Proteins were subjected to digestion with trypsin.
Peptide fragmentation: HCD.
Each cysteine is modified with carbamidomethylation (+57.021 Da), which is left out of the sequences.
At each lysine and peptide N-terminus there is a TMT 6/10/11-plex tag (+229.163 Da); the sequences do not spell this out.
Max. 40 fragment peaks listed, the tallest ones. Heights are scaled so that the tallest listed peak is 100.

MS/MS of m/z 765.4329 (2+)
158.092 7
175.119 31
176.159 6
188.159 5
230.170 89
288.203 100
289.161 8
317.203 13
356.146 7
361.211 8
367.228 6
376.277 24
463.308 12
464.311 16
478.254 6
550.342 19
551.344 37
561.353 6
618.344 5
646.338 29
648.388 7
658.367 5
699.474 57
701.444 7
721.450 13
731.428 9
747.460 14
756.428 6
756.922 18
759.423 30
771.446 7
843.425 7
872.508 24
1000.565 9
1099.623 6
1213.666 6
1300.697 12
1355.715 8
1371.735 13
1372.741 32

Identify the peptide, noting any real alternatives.
* SNTNLLQQNLR	99%

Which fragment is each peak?
| m/z | ion |
|---|---|
| 175.119 | y1 |
| 288.203 | y2 |
| 658.367 | y5 |
| 771.446 | y6 |
| 1099.623 | y9 |
| 1213.666 | y10 |
| 317.203 | b1 |
| 646.338 | b4 |
| 759.423 | b5 |
| 872.508 | b6 |
| 1000.565 | b7 |
| 158.092 | y1-NH3 |
| 618.344 | a4 |
| 731.428 | a5 |
| 756.428 | prec-H2O²⁺ |
| 756.922 | prec-NH3²⁺ |
| 230.170 | whole tag |